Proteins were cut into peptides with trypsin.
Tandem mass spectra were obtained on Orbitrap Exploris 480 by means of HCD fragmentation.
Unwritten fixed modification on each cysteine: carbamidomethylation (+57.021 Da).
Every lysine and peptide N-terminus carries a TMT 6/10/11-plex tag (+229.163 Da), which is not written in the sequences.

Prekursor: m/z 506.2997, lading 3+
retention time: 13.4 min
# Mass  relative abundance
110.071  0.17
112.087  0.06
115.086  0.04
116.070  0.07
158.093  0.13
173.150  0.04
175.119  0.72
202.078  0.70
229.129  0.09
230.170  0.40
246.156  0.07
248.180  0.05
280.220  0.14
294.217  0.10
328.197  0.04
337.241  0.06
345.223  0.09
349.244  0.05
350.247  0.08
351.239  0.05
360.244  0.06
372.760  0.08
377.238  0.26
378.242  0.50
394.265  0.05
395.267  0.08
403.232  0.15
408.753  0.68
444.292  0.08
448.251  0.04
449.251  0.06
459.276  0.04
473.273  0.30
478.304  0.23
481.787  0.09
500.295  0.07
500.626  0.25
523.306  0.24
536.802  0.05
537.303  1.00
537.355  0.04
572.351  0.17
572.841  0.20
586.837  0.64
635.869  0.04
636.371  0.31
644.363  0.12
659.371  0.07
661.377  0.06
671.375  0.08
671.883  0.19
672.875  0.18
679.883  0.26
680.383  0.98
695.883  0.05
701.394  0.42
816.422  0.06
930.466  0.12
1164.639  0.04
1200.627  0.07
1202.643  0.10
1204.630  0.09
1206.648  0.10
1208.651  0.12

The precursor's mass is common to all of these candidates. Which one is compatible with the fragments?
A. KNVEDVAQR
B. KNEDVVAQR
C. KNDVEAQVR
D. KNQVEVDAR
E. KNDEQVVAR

E, sequence KNDEQVVAR.

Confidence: high
Ions assigned:
| m/z | ion |
|---|---|
| 175.119 | y1 |
| 246.156 | y2 |
| 345.223 | y3 |
| 444.292 | y4 |
| 572.351 | y5 |
| 701.394 | y6 |
| 816.422 | y7 |
| 930.466 | y8 |
| 294.217 | b1(2+) |
| 351.239 | b2(2+) |
| 408.753 | b3(2+) |
| 473.273 | b4(2+) |
| 537.303 | b5(2+) |
| 586.837 | b6(2+) |
| 636.371 | b7(2+) |
| 671.883 | b8(2+) |
| 158.093 | y1-NH3 |
| 229.129 | y2-NH3 |
| 328.197 | y3-NH3 |
| 500.295 | precursor-H2O(3+) |
| 500.626 | precursor-NH3(3+) |
| 112.087 | immonium R-NH3 |
| 230.170 | whole tag |